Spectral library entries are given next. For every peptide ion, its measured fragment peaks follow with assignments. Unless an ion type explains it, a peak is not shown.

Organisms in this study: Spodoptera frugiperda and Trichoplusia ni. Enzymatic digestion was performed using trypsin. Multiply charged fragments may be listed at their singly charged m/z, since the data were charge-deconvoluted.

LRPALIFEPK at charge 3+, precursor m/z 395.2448
120.081	21	imm F
129.102	19	y1-H2O
130.086	7	y1-NH3
141.102	2	internal-PA-CO
147.113	18	y1
169.097	3	internal-PA
199.108	3	internal-EP-CO
209.092	2	internal-EP-H2O
226.155	17	y2-H2O
227.103	2	internal-EP
227.138	2	y2-NH3
233.165	5	internal-IF-CO
244.165	100	y2
249.123	6	internal-FE-CO
253.165	24	b2-NH3
261.161	4	internal-IF
270.192	15	b2
277.118	6	internal-FE
282.182	1	internal-PAL
355.197	22	y3-H2O
373.207	3	y3
410.287	19	a4
421.256	2	b4-NH3
438.282	48	b4
520.277	25	y4
523.371	72	a5
551.366	70	b5
633.360	9	y5
636.455	6	a6
664.449	5	b6
Match confidence: confident, 99%

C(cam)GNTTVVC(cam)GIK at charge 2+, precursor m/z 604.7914
129.103	100	y1-H2O
130.087	25	y1-NH3
133.043	40	a1
147.113	38	y1
190.065	12	a2
218.060	35	b2
317.219	18	y3
332.102	20	b3
477.250	38	y4
576.318	32	y5
776.434	24	y7
877.484	14	y8
Match confidence: confident, 99%

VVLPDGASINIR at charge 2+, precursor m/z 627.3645
171.149	51	a2
173.129	4	internal-SI-CO
175.119	19	y1
183.149	12	internal-LP-CO
185.092	9	internal-PD-CO
199.144	68	b2
201.124	5	internal-SI
211.144	10	internal-LP
213.087	12	internal-PD
216.098	7	internal-GAS
270.108	7	internal-PDG
341.146	5	internal-PDGA
515.334	4	y4
602.362	16	y5
673.400	4	y6
730.421	60	y7
845.447	37	y8
924.489	6	y9-H2O
942.500	100	y9
1055.586	9	y10
Match confidence: confident, 99%

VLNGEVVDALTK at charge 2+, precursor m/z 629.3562
129.102	19	y1-H2O
130.086	11	y1-NH3
147.113	21	y1
172.072	15	internal-NG
185.165	100	a2
213.160	34	b2
215.139	30	internal-LT
228.134	9	internal-LN
248.161	19	y2
286.139	13	internal-GEV
301.114	20	internal-NGE
314.171	10	internal-VVD
361.244	10	y3
385.208	8	internal-GEVV
400.182	9	internal-NGEV
432.282	23	y4
547.309	20	y5
646.377	26	y6
745.446	22	y7
931.512	17	y9
1028.525	8	y10-NH3
1045.553	24	y10
Match confidence: confident, 99%